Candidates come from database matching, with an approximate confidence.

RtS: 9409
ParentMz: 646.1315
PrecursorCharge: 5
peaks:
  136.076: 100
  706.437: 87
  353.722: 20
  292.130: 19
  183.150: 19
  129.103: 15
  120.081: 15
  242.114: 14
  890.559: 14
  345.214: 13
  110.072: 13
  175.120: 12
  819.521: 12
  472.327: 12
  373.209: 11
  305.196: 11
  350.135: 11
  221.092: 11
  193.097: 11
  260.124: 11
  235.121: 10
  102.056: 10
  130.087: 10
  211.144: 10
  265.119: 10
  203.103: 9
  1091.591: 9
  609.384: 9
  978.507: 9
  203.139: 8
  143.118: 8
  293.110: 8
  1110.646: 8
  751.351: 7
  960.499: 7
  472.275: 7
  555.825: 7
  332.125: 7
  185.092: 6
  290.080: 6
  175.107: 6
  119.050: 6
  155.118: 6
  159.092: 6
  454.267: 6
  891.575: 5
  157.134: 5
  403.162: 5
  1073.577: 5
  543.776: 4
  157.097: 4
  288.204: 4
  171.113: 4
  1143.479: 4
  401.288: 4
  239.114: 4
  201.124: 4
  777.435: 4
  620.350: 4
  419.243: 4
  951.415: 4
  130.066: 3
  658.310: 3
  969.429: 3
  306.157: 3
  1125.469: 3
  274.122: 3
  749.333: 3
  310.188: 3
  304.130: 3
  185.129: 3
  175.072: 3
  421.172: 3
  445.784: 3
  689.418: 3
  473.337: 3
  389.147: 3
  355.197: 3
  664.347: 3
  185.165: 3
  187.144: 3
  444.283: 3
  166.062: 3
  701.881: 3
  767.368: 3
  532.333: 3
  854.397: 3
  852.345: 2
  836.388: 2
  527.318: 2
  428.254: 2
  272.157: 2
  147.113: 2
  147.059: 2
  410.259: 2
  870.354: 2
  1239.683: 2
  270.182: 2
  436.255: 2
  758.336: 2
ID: (carb)-TTGIVMDSGDGVTHTVPIYEGYALPHAILR
How sure: strong, 90%
Mods: carbamylation on the N-terminus
Calculated mass: 3225.6128 Da
Mass error: +2.6 ppm
Cleavages seen: 13 of 29
Measured neutral mass: 3225.621 Da
Residues the ladder does not order: T1-T15, V16-I18
Ion assignments: {"imm E": 102.056, "imm H": 110.072, "int. GV-CO": 129.103, "imm Y": 136.076, "int. GI-CO": 143.118, "int. GV": 157.097, "int. AL-CO": 157.134, "int. GI": 171.113, "y1": 175.120, "int. PI-CO": 183.150, "int. AL": 185.129, "int. GY-CO": 193.097, "int. VT": 201.124, "int. PI": 211.144, "int. GY": 221.092, "int. PH": 235.121, "int. TH": 239.114, "int. GIV": 270.182, "y2": 288.204, "int. GYA": 292.130, "y5++": 305.196, "int. PHA": 306.157, "int. YEG-H2O": 332.125, "int. YEG": 350.135, "y6++": 353.722, "y3": 401.288, "y7++": 410.259, "int. ALPH": 419.243, "int. EGYA": 421.172, "y8++": 445.784, "y4": 472.327, "y9++": 527.318, "y10++": 555.825, "y5": 609.384, "y11++": 620.350, "y6-NH3": 689.418, "y12++": 701.881, "y6": 706.437, "b15-H2O++": 749.333, "b15++": 758.336, "y7": 819.521, "y8": 890.559, "y10": 1110.646, "y11": 1239.683}

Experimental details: This sample is of Homo sapiens origin. Sample details: material: peripheral blood mononuclear cells; treatment: untreated control; extract: nuclear proteins; method: Q Exactive LC-MS/MS. Digested with trypsin. These are HCD spectra.